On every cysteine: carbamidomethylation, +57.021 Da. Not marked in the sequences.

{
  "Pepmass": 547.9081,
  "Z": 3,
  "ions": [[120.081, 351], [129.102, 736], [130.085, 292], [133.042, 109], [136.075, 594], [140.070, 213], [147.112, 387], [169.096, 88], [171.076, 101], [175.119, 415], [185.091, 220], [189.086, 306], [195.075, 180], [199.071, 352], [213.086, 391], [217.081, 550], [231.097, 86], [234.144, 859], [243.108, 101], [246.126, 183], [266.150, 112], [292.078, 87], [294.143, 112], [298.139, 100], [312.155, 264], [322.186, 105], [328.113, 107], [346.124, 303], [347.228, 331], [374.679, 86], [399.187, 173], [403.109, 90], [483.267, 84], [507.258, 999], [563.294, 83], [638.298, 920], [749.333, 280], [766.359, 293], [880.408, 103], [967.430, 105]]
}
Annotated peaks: 147.112 y1 +K, 234.144 y2 +S, 347.228 y3 +L, 507.258 y4 +C, 638.298 y5 +M, 766.359 y6 +Q, 967.430 y8 +SN, 231.097 b2 +ET, 129.102 y1-H2O, 130.085 y1-NH3, 749.333 y6-NH3, 374.679 y6-H2O++, 213.086 b2-H2O, 312.155 b3-H2O, 399.187 b4-H2O, 189.086 int(SE-CO), 199.071 int(SE-H2O), 217.081 int(SE), 243.108 int(NQ), 292.078 int(MC), 328.113 int(SEE-H2O), 346.124 int(SEE), 133.042 immonium C(cam)
Sequence: ETVSEESNQMCLSK - near certain
PTMs: only the fixed ones; Mass error: +0.2 ppm; Bonds covered: 8 of 13; Measured neutral mass: 1640.702 Da; Order taken from the database: E1-T2, V3-E6, S7-N8

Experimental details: The origin of the sample is Xenopus tropicalis. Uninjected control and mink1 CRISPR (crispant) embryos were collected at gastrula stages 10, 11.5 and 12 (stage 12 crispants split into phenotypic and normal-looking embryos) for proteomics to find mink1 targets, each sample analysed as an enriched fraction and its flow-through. Sample details: material: whole embryo lysate, soluble fraction; genotype: mink1 crispant; treatment: Cas9 with mink1 sgRNA injection; time: stage 10. Recorded on LTQ Orbitrap Elite.